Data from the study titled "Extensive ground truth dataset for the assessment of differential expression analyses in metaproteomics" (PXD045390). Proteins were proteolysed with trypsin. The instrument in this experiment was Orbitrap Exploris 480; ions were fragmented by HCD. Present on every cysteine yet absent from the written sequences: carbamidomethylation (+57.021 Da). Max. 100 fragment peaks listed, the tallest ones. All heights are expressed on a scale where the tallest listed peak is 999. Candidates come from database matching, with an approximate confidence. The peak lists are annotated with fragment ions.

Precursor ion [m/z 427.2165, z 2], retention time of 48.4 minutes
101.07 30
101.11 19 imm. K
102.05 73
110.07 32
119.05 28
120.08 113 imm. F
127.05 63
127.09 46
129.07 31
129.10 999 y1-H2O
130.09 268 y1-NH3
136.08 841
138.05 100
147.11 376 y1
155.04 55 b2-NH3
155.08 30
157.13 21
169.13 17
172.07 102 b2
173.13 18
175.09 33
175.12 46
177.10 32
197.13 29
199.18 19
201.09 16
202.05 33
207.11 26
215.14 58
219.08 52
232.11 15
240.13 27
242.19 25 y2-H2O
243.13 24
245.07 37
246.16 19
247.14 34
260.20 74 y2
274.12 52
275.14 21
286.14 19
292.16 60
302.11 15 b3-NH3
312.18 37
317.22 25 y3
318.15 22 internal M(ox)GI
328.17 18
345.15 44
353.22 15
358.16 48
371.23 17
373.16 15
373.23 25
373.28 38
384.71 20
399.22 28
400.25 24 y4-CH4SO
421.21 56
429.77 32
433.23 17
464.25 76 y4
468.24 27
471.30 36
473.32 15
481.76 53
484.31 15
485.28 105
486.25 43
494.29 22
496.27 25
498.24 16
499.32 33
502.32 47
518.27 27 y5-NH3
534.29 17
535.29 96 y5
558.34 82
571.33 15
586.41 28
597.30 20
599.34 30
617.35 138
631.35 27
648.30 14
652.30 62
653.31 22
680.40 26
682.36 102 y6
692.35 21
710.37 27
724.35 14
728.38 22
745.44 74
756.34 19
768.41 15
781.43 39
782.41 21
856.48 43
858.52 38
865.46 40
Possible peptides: {"GNFAM(ox)GIK": 0.99}
Formula: C37H60N10O11S; Theoretical neutral mass: 852.4164 Da; Bonds covered: 6 of 7; Precursor neutral mass: 852.418 Da